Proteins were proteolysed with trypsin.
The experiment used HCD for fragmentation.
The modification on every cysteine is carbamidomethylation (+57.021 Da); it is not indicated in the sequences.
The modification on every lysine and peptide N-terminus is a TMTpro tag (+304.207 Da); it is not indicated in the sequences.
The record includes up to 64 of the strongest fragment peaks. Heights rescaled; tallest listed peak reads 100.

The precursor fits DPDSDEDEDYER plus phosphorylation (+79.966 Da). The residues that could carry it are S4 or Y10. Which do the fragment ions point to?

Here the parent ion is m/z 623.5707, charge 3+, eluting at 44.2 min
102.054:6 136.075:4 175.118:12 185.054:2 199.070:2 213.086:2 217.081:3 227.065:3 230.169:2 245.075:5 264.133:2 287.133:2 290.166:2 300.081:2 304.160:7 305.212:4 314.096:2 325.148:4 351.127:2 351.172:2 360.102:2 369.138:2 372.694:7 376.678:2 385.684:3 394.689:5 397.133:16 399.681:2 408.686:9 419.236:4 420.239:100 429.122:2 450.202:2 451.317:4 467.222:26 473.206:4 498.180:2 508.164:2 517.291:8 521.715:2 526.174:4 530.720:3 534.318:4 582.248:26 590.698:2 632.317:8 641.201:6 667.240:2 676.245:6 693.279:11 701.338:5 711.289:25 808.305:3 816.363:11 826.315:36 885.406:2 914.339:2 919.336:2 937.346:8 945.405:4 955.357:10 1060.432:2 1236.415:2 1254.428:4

The site that agrees with y3 at 467.222, y4 at 582.248 and y6 at 826.315 is S4 and not Y10. Result: site S4, DPDS[Phospho]DEDEDYER.

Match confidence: near certain, 99%
Identified fragments: 102.054 [imm. E], 136.075 [imm. Y], 175.118 [y1], 213.086 [PD internal], 217.081 [DE-CO internal], 227.065 [DE-H2O internal], 245.075 [DE internal], 287.133 [y2-NH3], 304.160 [y2], 305.212 [cleaved tag], 360.102 [DED internal], 420.239 [b1], 467.222 [y3], 517.291 [b2], 582.248 [y4], 632.317 [b3], 676.245 [y11-H3PO4++], 693.279 [y5-H2O], 701.338 [b4-H3PO4], 711.289 [y5], 808.305 [y6-H2O], 816.363 [b5-H3PO4], 826.315 [y6], 914.339 [b5], 937.346 [y7-H2O], 945.405 [b6-H3PO4], 955.357 [y7], 1060.432 [b7-H3PO4], 1254.428 [y10-H3PO4]